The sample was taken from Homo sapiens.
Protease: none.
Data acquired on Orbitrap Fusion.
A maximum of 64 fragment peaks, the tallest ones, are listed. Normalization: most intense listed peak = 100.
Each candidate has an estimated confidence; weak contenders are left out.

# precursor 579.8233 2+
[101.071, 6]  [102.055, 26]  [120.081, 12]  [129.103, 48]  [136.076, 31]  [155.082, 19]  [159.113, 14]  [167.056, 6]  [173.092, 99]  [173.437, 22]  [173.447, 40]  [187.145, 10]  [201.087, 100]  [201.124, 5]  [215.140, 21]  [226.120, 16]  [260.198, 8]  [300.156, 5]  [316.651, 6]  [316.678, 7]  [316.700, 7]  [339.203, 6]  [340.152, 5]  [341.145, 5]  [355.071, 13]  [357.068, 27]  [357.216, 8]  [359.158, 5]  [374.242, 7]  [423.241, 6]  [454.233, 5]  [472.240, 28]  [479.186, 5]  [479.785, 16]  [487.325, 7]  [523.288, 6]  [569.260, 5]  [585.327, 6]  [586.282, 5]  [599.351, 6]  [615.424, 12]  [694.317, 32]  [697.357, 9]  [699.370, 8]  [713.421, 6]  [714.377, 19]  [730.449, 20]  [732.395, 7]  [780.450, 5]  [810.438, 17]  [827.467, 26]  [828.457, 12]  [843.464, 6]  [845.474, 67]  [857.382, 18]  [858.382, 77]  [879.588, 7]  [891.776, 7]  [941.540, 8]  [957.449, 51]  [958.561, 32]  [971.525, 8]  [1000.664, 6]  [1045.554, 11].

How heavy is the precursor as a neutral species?
Evaluating 2 × (m/z − 1.00728) gives 1157.632 Da.

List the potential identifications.
1) AEIDDKLNKI (99%)

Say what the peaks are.
- y2 +KI, 260.20
- y3 +N, 374.24
- y4 +L, 487.33
- y5 +K, 615.42
- y6 +D, 730.45
- y7 +D, 845.47
- y7++, 423.24
- y8 +I, 958.56
- y8++, 479.79
- b2 +AE, 201.09
- y3-NH3, 357.22
- y6-NH3, 713.42
- y7-H2O, 827.47
- y7-NH3, 828.46
- y8-NH3, 941.54
- a2, 173.09
- int DDK, 359.16
- int IDDK, 472.24
- Imm-E, 102.06

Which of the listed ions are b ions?
b2.

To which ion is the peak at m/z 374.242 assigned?
What appears at m/z 374.242 is y3, namely the last 3 residues (NKI), charge 1+.

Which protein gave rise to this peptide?
Nesprin-2 (SYNE2, Q8WXH0), residues 5990 to 5999.